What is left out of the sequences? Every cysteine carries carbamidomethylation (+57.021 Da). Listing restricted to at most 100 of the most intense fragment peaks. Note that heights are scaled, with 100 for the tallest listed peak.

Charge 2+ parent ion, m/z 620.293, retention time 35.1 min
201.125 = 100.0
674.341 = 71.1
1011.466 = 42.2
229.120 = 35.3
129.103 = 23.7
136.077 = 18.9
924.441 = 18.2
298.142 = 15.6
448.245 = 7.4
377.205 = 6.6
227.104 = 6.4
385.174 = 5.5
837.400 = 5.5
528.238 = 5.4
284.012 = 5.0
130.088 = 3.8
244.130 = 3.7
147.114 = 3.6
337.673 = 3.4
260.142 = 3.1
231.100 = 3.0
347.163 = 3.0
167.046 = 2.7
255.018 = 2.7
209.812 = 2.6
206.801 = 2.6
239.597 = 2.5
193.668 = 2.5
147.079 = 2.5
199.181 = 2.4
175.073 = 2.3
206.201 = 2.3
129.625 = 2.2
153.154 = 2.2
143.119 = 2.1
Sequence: DLSSYPEATEK (prob. 0.99)
Modifications: none
Formula: C53H82N12O22
Cleavages seen: 7 of 10
Protein: EP300-interacting inhibitor of differentiation 3 (EID3, Q8N140)
Taxon: Homo sapiens
Precursor neutral mass: 1238.571 Da
Order not shown by the fragments: D1-L2, P6-E7, T9-E10
Peak annotations:
m/z 129.103: y1-H2O
m/z 130.088: y1-NH3
m/z 136.077: immonium Y
m/z 147.079: internal-SS-CO
m/z 147.114: y1
m/z 175.073: internal-SS
m/z 201.125: a2
m/z 227.104: internal-PE
m/z 229.120: b2
m/z 231.100: internal-TE
m/z 298.142: b3-H2O
m/z 337.673: y6++
m/z 377.205: y3
m/z 385.174: b4-H2O
m/z 448.245: y4
m/z 528.238: internal-PEATE
m/z 674.341: y6
m/z 837.400: y7
m/z 924.441: y8
m/z 1011.466: y9

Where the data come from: Organism of origin: Homo sapiens. The data were collected using HCD fragmentation.